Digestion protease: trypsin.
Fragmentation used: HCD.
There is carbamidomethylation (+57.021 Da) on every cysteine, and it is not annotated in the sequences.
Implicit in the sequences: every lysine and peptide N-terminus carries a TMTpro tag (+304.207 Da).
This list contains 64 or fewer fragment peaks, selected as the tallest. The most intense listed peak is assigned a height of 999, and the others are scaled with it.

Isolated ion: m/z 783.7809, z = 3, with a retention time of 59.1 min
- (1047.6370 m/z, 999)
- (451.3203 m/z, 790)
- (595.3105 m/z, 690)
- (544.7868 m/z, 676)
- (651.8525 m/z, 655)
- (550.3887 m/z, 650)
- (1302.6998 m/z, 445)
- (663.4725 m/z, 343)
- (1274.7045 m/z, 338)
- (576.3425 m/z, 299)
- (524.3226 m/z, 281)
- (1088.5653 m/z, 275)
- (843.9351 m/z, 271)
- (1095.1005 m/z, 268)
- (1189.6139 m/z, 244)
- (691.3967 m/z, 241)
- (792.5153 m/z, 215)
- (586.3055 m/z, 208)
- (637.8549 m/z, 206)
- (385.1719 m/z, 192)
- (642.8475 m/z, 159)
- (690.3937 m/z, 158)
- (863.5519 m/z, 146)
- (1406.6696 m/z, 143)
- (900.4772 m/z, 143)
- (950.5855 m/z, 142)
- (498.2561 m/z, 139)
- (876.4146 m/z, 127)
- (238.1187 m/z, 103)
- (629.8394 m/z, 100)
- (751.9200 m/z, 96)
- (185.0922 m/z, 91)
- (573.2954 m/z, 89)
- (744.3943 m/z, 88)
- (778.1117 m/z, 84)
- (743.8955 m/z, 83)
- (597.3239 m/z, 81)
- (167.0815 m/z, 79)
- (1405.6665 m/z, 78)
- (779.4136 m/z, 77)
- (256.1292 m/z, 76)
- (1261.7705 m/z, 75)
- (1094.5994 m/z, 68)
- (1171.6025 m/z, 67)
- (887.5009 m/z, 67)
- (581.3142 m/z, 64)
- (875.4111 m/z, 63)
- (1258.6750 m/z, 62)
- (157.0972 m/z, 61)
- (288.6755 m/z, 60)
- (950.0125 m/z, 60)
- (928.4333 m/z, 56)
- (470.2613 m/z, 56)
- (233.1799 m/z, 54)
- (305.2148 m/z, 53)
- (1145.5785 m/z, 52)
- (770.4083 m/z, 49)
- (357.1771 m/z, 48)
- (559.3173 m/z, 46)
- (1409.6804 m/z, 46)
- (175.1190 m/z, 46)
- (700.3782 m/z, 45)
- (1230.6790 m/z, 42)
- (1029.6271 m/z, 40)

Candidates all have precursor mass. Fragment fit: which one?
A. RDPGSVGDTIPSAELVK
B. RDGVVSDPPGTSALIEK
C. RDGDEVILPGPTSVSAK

Choose A, RDPGSVGDTIPSAELVK.

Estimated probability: 99%
Annotation:
451.3203: y1
550.3887: y2
663.4725: y3
792.5153: y4
863.5519: y5
950.5855: y6
1047.6370: y7
524.3226: y7(2+)
1261.7705: y9
887.5009: y15(2+)
576.3425: b2
288.6755: b2(2+)
1088.5653: b8
544.7868: b8(2+)
1189.6139: b9
595.3105: b9(2+)
1302.6998: b10
651.8525: b10(2+)
700.3782: b11(2+)
743.8955: b12(2+)
779.4136: b13(2+)
843.9351: b14(2+)
900.4772: b15(2+)
950.0125: b16(2+)
1029.6271: y7-H2O
559.3173: b2-NH3
1171.6025: b9-H2O
586.3055: b9-H2O(2+)
642.8475: b10-H2O(2+)
770.4083: b13-H2O(2+)
1274.7045: a10
778.1117: p-NH3(3+)
157.0972: int(VG)
167.0815: int(PS-H2O)
185.0922: int(PS)
238.1187: int(PSA-H2O)
256.1292: int(PSA)
385.1719: int(PSAE)
498.2561: int(PSAEL)
597.3239: int(PSAELV)
305.2148: whole tag
744.3943: b12(2+) 13C